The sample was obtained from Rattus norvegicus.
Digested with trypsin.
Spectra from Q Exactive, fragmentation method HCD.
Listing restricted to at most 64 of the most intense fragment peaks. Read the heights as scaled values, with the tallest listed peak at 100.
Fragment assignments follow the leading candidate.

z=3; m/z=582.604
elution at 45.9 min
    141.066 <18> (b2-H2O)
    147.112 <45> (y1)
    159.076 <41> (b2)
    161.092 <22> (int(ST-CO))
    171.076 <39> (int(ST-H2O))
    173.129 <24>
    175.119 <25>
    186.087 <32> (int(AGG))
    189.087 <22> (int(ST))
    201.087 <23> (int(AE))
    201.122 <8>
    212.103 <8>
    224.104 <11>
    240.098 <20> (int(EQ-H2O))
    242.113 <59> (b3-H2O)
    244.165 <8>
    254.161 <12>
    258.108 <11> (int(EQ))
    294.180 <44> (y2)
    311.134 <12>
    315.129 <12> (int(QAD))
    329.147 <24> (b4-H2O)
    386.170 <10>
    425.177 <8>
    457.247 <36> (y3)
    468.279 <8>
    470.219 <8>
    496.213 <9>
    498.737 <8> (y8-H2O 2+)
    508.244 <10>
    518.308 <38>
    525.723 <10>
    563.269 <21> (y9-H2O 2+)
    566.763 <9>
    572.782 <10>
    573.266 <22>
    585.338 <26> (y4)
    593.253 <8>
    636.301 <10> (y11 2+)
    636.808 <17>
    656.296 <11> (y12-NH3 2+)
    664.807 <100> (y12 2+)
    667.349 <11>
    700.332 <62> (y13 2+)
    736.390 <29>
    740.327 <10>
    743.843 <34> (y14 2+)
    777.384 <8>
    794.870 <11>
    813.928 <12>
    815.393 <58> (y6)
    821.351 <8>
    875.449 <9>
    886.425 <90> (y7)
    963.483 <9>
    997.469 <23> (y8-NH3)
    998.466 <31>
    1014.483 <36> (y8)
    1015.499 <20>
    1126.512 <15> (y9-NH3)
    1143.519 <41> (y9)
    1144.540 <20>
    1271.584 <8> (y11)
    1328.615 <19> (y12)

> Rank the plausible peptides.
ASTSAGGAEQADDKYFK
Assignment confidence: 99%

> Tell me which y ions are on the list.
y1, y2, y3, y4, y6, y7, y8, y9, y11, y12, y13 and y14.

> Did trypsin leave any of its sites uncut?
Yes, 1: after K14.

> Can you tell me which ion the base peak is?
m/z 664.807, ion y12 2+, the last 12 residues (GGAEQADDKYFK), charge 2+.

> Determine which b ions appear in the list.
b2.